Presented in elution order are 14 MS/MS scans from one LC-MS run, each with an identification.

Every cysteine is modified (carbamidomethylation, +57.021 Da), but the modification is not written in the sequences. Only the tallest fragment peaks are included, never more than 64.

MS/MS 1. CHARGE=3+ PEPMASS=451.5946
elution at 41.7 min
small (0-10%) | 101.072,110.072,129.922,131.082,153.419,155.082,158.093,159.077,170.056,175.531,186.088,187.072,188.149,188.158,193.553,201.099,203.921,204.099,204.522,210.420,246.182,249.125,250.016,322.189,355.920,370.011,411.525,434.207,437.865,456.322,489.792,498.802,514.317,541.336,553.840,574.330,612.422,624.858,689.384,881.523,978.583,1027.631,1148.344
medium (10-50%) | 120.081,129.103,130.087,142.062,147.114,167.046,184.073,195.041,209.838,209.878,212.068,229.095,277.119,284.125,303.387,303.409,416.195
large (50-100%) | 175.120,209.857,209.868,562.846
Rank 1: NNPGETKRPLVK
Assignment confidence: 99%
Lower-ranked matches: none close
Peaks accounted for:
mz,ion
562.846,y10 2+
129.103,y1-H2O
147.114,y1
212.068,b2-NH3
130.087,y1-NH3
229.095,b2
284.125,PGE internal
246.182,y2
553.840,y10-H2O 2+
201.099,a2
612.422,y5
456.322,y4
1027.631,y9
514.317,y9 2+

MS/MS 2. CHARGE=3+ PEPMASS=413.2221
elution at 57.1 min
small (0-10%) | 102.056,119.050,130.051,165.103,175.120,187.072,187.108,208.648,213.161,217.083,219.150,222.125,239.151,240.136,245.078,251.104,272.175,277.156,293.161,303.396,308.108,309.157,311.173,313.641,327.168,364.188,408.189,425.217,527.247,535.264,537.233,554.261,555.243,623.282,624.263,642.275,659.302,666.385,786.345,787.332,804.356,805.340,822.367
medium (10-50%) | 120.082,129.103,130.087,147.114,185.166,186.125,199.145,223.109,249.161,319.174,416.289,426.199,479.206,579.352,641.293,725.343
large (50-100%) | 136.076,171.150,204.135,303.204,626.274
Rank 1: QKADESYIVGK
Assignment confidence: 99%
Lower-ranked matches: none close
Peaks accounted for:
mz,ion
204.135,y2
136.076,imm Y
303.204,y3
416.289,y4
129.103,y1-H2O
147.114,y1
579.352,y5
186.125,y2-H2O
426.199,b4-NH3
249.161,YI-CO internal
641.293,b6-H2O
185.166,IV-CO internal
130.087,y1-NH3
223.109,SY-CO internal
240.136,b2-NH3
804.356,b7-H2O
102.056,imm E
666.385,y6
642.275,b6-NH3
311.173,b3-NH3
187.108,y2-NH3
805.340,b7-NH3
277.156,YI internal
251.104,SY internal
659.302,b6
425.217,b4-H2O
555.243,b5-NH3
554.261,b5-H2O
822.367,b7
213.161,IV internal
245.078,DE internal
364.188,SYI internal
239.151,b2-H2O
208.648,y4 2+
187.072,AD internal
217.083,ES internal
Probably mixed in: VVFCSGR (2+), giving y1 175.120, b2 199.145, y3 319.174, y4 479.206, y5 626.274, y6 725.343

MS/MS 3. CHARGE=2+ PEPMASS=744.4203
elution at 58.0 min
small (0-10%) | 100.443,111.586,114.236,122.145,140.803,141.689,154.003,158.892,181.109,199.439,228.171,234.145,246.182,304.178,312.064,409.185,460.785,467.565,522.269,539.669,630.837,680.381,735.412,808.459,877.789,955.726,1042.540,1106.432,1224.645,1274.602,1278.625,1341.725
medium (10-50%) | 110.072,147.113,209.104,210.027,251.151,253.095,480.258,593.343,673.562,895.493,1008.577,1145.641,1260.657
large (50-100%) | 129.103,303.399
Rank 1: VKDHISGKEFTVK
Assignment confidence: 99%
Lower-ranked matches: none close
Peaks accounted for:
mz,ion
129.103,y1-H2O
895.493,y8
593.343,b5
1008.577,y9
110.072,imm H
147.113,y1
480.258,b4
1260.657,y11
1145.641,y10
630.837,y11 2+
1224.645,b11-H2O
808.459,y7
228.171,b2
246.182,y2
735.412,p-H2O 2+
1341.725,b12
680.381,b6

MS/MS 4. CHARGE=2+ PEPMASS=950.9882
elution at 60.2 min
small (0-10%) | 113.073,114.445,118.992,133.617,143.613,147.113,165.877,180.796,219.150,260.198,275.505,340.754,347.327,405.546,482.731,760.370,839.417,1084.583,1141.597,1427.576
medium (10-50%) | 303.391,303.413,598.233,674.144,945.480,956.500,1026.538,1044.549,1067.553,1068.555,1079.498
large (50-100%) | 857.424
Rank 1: FVSTASSHKVPPCQDLK
Assignment confidence: 90%
Lower-ranked matches: none close
Peaks accounted for:
mz,ion
857.424,y7
1044.549,b10
945.480,b9
1068.555,y9-NH3 isotope
1026.538,b10-H2O
1067.553,y9-NH3
598.233,PPCQD internal
956.500,y8
760.370,y6
1084.583,y9
1141.597,b11
147.113,y1
219.150,a2
260.198,y2
839.417,y7-H2O

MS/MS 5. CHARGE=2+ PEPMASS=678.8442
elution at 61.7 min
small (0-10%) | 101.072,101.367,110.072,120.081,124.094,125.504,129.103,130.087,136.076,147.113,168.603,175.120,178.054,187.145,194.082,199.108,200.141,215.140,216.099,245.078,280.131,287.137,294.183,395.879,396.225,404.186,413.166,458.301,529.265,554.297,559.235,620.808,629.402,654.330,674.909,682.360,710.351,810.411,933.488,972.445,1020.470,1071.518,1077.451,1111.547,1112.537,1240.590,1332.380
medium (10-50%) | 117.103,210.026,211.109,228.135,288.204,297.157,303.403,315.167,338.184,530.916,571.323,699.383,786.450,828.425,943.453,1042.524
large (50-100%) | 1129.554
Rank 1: VQSVDEQPGEIR
Assignment confidence: 99%
Lower-ranked matches: none close
Peaks accounted for:
mz,ion
1129.554,y10
571.323,y5
228.135,b2
943.453,y8
828.425,y7
211.109,b2-NH3
1042.524,y9
699.383,y6
297.157,b3-H2O
315.167,b3
288.204,y2
175.120,y1
101.072,imm Q
245.078,DE internal
1240.590,y11-NH3
1112.537,y10-NH3
682.360,y6-NH3
554.297,y5-NH3
200.141,a2
396.225,b4-H2O
1111.547,y10-H2O
216.099,QS internal
810.411,y7-H2O
529.265,b5

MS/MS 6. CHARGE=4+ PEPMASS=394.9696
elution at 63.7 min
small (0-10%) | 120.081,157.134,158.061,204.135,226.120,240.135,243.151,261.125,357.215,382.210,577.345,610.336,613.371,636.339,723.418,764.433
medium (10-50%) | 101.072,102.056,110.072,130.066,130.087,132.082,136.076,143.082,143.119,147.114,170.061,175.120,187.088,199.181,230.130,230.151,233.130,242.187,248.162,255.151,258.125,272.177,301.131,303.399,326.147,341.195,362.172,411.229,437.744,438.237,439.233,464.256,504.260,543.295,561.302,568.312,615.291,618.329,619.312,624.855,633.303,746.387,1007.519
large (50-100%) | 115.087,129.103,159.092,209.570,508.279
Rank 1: AAWLKDQKQPYTK
Assignment confidence: 99%
Lower-ranked matches: none close
Peaks accounted for:
mz,ion
129.103,y1-H2O
115.087,a2
508.279,y4
159.092,imm W
248.162,y2
143.082,b2
147.114,y1
136.076,imm Y
258.125,AW internal
624.855,y10 2+
230.130,AW-CO internal
619.312,y5-NH3
130.087,y1-NH3
504.260,y8 2+
1007.519,y8
568.312,y9 2+
411.229,y3
543.295,WLKD internal
618.329,y5-H2O
101.072,imm Q
362.172,PYT internal
233.130,PY-CO internal
438.237,y7-NH3 2+
437.744,y7-H2O 2+
230.151,y2-H2O
242.187,LK internal
261.125,PY internal
226.120,QP internal
636.339,y5
357.215,LKD internal
764.433,y6

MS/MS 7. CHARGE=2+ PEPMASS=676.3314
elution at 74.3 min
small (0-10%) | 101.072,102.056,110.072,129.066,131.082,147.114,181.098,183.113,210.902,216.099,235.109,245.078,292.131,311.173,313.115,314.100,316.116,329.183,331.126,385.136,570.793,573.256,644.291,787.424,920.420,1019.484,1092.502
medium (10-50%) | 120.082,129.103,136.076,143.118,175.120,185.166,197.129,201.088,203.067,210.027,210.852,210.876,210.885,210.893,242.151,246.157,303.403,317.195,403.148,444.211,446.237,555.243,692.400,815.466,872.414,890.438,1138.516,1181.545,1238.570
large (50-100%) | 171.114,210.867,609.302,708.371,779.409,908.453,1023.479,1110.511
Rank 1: LGASDEAVYEAAR
Assignment confidence: 99%
Lower-ranked matches: none close
Peaks accounted for:
mz,ion
609.302,y5
779.409,y7
171.114,b2
1110.511,y10
708.371,y6
1023.479,y9
908.453,y8
1238.570,y12
242.151,b3
175.120,y1
317.195,y3
1181.545,y11
446.237,y4
136.076,imm Y
143.118,a2
201.088,EA internal
444.211,b5
203.067,SD internal
403.148,ASDE internal
890.438,y8-H2O
555.243,b6-H2O
246.157,y2
311.173,b4-H2O
216.099,GAS internal
129.066,GA internal
329.183,b4
573.256,b6
101.072,GA-CO internal
331.126,GASD internal
644.291,b7
102.056,imm E
1092.502,y10-H2O
316.116,DEA internal
245.078,DE internal

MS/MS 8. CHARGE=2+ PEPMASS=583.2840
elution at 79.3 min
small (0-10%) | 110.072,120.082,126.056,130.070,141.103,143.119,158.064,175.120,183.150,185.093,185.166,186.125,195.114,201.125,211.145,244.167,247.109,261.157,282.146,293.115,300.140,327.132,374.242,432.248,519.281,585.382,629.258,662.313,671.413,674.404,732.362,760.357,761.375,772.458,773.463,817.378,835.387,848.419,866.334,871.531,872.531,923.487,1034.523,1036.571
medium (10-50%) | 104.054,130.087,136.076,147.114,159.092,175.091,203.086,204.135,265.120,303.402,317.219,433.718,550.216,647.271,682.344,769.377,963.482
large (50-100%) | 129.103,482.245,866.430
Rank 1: MAPPSYSDLGK
Assignment confidence: 99%
Lower-ranked matches: none close
Peaks accounted for:
mz,ion
866.430,y8
482.245,y9 2+
129.103,y1-H2O
647.271,PPSYSD internal
963.482,y9
317.219,y3
175.091,a2
433.718,y8 2+
147.114,y1
769.377,y7
136.076,imm Y
204.135,y2
203.086,b2
130.087,y1-NH3
550.216,PSYSD internal
104.054,imm M
682.344,y6
519.281,y5
186.125,y2-H2O
185.093,PS internal
195.114,PP internal
848.419,y8-H2O
300.140,b3
1034.523,y10
282.146,PPS internal
432.248,y4
Probably mixed in: EYVTSPIINK (2+), giving y2 261.157, b2 293.115, y3 374.242, y6 671.413, y7 772.458, y8 871.531

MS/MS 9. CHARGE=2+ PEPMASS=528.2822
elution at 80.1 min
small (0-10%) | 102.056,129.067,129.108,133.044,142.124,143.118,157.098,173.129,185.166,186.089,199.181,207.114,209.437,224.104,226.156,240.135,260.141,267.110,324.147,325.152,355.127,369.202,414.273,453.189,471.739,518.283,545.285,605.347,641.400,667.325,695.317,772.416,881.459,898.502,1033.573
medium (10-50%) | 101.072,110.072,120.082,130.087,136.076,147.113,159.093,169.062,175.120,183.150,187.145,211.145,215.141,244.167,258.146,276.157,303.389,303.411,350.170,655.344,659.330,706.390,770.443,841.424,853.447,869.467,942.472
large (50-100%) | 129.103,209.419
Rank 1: ITWHELEK
Assignment confidence: 99%
Lower-ranked matches: none close
Peaks accounted for:
mz,ion
129.103,y1-H2O
187.145,a2
841.424,y6
655.344,y5
110.072,imm H
159.093,imm W
942.472,y7
147.113,y1
130.087,y1-NH3
258.146,y2-H2O
276.157,y2
215.141,b2
471.739,y7 2+
667.325,b5
518.283,y4
102.056,imm E
453.189,WHE internal

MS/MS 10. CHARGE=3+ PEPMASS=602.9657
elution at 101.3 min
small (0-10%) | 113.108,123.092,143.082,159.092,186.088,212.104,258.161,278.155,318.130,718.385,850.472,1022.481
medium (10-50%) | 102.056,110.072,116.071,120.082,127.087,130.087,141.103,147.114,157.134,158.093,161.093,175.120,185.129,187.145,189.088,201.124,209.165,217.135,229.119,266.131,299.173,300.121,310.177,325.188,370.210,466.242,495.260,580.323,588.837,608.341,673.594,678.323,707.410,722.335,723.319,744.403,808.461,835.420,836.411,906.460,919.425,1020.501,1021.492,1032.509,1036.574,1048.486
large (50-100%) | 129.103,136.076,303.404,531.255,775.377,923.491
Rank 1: STEVDKVCLPFPGSDR
Assignment confidence: 99%
Lower-ranked matches: none close
Peaks accounted for:
mz,ion
531.255,y5
775.377,y7
678.323,y6
175.120,y1
120.082,imm F
189.088,b2
161.093,a2
1032.509,b9
300.121,b3-H2O
158.093,y1-NH3
266.131,y5 2+
1048.486,y9
919.425,b8
102.056,imm E
318.130,b3

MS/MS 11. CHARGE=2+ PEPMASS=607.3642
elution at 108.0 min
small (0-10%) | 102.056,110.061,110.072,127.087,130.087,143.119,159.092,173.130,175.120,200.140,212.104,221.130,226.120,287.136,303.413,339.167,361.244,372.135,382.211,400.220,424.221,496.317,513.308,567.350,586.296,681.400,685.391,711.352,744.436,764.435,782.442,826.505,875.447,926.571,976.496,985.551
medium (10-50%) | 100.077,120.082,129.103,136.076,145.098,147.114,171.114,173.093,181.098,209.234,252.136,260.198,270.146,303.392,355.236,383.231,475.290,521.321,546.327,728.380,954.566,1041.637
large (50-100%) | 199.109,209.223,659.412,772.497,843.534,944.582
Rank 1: ATPTAILANTLK
Assignment confidence: 99%
Lower-ranked matches: none close
Peaks accounted for:
mz,ion
843.534,y8
659.412,y6
944.582,y9
772.497,y7
199.109,TP internal
171.114,TP-CO internal
546.327,y5
1041.637,y10
252.136,b3-H2O
270.146,b3
181.098,TP-H2O internal
145.098,a2
521.321,y10 2+
129.103,y1-H2O
147.114,y1
383.231,PTAI internal
173.093,b2
475.290,y4
260.198,y2
130.087,y1-NH3
926.571,y9-H2O
424.221,b5-H2O
400.220,LANT internal
496.317,PTAIL internal
361.244,y3
287.136,ANT internal
567.350,PTAILA internal
826.505,y8-NH3
Probably mixed in: TNKGNAIFTFPNCPIK (3+), giving b6 586.296, y6 728.380, y7 875.447, y8 976.496

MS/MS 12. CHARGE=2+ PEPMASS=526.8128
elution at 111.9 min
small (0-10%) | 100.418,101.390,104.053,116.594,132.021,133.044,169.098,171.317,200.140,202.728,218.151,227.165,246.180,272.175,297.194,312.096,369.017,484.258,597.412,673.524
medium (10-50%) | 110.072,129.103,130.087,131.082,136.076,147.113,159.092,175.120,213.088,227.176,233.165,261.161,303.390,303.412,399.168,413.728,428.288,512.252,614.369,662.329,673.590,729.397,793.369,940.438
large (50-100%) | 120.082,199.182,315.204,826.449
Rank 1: IIPDWLPAK
Assignment confidence: 99%
Lower-ranked matches: none close
Peaks accounted for:
mz,ion
199.182,a2
315.204,y3
826.449,y7
399.168,PDW internal
147.113,y1
129.103,y1-H2O
614.369,y5
729.397,y6
413.728,y7 2+
227.176,b2
213.088,PD internal
512.252,IPDW internal
130.087,y1-NH3
159.092,imm W
428.288,y4
200.140,y2-H2O
218.151,y2
297.194,y3-H2O
169.098,PA internal

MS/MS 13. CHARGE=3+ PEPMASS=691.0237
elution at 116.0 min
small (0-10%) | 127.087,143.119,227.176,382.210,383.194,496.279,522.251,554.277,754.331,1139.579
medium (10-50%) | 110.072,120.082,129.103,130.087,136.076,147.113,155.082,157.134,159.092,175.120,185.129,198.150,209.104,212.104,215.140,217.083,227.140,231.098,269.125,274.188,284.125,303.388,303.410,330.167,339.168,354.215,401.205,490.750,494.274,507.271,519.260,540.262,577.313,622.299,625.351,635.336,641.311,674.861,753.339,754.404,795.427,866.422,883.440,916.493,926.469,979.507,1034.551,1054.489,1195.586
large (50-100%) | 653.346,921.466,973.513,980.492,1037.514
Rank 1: HAVTMLPGGGIGPELM(+15.99)GYVR
Assignment confidence: 99%
Lower-ranked matches: none close
Peaks accounted for:
mz,ion
653.346,b6
1037.514,y9
921.466,b10
973.513,y9-CH4SO
980.492,y8
269.125,PGGG internal
916.493,y8-CH4SO
110.072,imm H
175.120,y1
540.262,b5
136.076,imm Y
641.311,y5
155.082,PG internal
494.274,y4
490.750,y8 2+
284.125,GPE internal
883.440,y7
625.351,a6
1034.551,b11
209.104,b2
212.104,PGG internal
519.260,y9 2+
577.313,y5-CH4SO
274.188,y2
635.336,b6-H2O
522.251,b5-H2O
127.087,PG-CO internal
382.210,PGGGI internal

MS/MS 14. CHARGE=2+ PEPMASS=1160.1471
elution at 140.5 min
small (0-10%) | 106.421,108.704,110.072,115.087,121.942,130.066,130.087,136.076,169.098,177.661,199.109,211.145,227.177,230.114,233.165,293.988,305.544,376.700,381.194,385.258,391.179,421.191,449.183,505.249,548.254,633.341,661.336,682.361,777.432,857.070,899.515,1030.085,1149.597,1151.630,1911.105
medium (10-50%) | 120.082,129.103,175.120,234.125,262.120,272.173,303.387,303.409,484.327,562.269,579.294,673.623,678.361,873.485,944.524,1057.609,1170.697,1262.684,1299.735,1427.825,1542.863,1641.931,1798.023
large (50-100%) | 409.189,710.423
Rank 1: NFFIGVVDKELLAYPEVIPR
Assignment confidence: 99%
Lower-ranked matches: none close
Peaks accounted for:
mz,ion
409.189,b3
710.423,y6
873.485,y7
944.524,y8
1299.735,y11
262.120,b2
1641.931,y14
120.082,imm F
1542.863,y13
1798.023,y16
1057.609,y9
1170.697,y10
272.173,y2
678.361,b6
234.125,a2
1427.825,y12
484.327,y4
562.269,b5-NH3
1262.684,b11
579.294,b5
175.120,y1
777.432,b7
1149.597,b10
211.145,IP internal
1911.105,y17
385.258,y3
661.336,b6-NH3
899.515,y16 2+
1151.630,p-NH3 2+
136.076,imm Y
227.177,LL internal
391.179,b3-H2O
381.194,a3
505.249,b4-NH3

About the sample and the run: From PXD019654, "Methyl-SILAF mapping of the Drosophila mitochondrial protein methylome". This sample is of Drosophila melanogaster origin. The enzyme used for digestion was trypsin. Fragmented using HCD.